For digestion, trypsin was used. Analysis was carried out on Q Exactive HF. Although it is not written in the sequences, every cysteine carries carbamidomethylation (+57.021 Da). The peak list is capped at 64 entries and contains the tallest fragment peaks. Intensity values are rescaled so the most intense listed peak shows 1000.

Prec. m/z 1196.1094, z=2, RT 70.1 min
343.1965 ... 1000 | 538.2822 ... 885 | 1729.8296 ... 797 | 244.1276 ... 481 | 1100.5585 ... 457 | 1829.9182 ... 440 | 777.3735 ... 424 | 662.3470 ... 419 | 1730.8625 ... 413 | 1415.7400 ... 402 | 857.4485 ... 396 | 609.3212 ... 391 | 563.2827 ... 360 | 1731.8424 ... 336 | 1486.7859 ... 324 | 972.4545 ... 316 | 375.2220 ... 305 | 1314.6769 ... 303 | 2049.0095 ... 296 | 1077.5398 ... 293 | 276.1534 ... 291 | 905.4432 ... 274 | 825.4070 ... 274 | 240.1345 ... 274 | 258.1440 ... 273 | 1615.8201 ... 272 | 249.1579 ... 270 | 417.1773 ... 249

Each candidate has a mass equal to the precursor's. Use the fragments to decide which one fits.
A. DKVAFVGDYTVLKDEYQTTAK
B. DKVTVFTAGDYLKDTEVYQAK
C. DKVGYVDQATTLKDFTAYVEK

C. b and y ions matched to peaks: 4 for A, 3 for B and 17 for C.

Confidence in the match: 0.99
Assignments:
| m/z | ion |
|---|---|
| 244.1276 | b2 |
| 258.1440 | y2-18 |
| 276.1534 | y2 |
| 343.1965 | b3 |
| 375.2220 | y3 |
| 538.2822 | y4 |
| 563.2827 | b5 |
| 609.3212 | y5 |
| 662.3470 | b6 |
| 777.3735 | b7 |
| 857.4485 | y7 |
| 905.4432 | b8 |
| 972.4545 | y8 |
| 1100.5585 | y9 |
| 1314.6769 | y11 |
| 1415.7400 | y12 |
| 1486.7859 | y13 |
| 2049.0095 | y18 |